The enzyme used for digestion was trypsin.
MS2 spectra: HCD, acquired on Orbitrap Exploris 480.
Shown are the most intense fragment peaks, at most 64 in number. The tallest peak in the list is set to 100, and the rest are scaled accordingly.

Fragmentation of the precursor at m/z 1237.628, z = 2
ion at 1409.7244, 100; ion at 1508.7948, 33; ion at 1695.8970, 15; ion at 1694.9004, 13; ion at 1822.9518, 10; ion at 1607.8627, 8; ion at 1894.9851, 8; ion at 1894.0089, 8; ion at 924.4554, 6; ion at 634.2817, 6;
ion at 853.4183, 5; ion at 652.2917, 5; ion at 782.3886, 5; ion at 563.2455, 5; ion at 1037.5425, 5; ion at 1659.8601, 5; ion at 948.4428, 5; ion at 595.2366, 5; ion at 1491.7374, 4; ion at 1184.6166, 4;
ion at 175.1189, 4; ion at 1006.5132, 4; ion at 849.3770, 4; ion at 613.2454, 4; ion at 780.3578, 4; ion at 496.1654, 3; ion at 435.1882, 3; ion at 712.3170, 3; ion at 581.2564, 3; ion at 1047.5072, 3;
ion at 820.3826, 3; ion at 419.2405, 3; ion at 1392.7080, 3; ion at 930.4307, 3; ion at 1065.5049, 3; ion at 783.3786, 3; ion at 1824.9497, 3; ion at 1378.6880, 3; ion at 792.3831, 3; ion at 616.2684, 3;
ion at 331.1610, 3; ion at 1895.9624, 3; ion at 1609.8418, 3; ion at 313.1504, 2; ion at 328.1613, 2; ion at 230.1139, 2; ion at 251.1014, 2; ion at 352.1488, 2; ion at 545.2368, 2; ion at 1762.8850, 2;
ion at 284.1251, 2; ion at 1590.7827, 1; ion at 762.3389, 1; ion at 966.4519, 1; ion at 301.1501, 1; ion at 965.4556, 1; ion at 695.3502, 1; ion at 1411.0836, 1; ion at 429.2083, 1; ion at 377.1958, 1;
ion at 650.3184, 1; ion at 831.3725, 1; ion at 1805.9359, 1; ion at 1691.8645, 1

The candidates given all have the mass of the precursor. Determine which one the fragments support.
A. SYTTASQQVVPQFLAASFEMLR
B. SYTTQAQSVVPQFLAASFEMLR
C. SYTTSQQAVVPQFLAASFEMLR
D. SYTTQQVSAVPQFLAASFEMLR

B
The b and y ion matches total 15 for A, 21 for B, 15 for C and 16 for D.

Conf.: secure, 99%
Annotation:
ion	m/z
y12	1409.7244
y13	1508.7948
y15 M+1	1695.8970
y15	1694.9004
y16	1822.9518
y14	1607.8627
y17	1894.0089
y8	924.4554
b6-H2O	634.2817
y7	853.4183
b6	652.2917
y6	782.3886
b5-H2O	563.2455
y9	1037.5425
b9-H2O	948.4428
y13-NH3	1491.7374
y10	1184.6166
y1	175.1189
b8-H2O	849.3770
b7	780.3578
b4-H2O	435.1882
b5	581.2564
b10-H2O	1047.5072
y3	419.2405
y12-NH3	1392.7080
b10	1065.5049
internal TTQ	331.1610
internal TTQ-H2O	313.1504
internal QAQ	328.1613
internal TQ	230.1139
b2	251.1014
b3	352.1488
b17-NH3	1762.8850
b7-H2O	762.3389
b9	966.4519
internal TQA	301.1501
y5	695.3502
internal TQAQ	429.2083
y16-NH3	1805.9359